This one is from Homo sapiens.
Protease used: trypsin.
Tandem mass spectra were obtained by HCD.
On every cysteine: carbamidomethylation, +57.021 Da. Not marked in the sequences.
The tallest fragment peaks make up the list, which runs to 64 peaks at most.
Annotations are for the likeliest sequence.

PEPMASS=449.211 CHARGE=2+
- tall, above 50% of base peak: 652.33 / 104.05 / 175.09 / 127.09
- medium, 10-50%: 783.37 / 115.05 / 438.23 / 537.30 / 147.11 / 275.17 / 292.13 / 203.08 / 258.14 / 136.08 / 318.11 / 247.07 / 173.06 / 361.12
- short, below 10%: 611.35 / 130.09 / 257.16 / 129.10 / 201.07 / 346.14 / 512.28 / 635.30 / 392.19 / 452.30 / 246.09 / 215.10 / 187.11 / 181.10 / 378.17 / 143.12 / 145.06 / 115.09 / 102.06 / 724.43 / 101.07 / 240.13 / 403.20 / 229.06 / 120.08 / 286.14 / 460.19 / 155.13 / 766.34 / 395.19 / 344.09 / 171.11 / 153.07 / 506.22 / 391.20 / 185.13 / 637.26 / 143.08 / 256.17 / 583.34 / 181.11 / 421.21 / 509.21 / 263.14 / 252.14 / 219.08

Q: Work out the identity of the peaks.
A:
  101.07 immonium Q
  104.05 immonium M
  115.05 b1
  129.10 y1-18
  130.09 y1-17
  136.08 immonium Y
  147.11 y1
  187.11 internal DV-28
  215.10 internal DV
  219.08 internal MD-28
  246.09 b2
  247.07 internal MD
  257.16 y2-18
  258.14 y2-17
  263.14 internal VY
  275.17 y2
  292.13 internal YQ
  346.14 internal MDV
  361.12 b3
  378.17 internal DVY
  391.20 internal VYQ
  392.19 y6^2
  421.21 y3-17
  438.23 y3
  460.19 b4
  506.22 internal DVYQ
  509.21 internal MDVY
  537.30 y4
  635.30 y5-17
  652.33 y5
  766.34 y6-17
  783.37 y6

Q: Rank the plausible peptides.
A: (+43.01)-AMDVYQK
Assignment confidence: 99%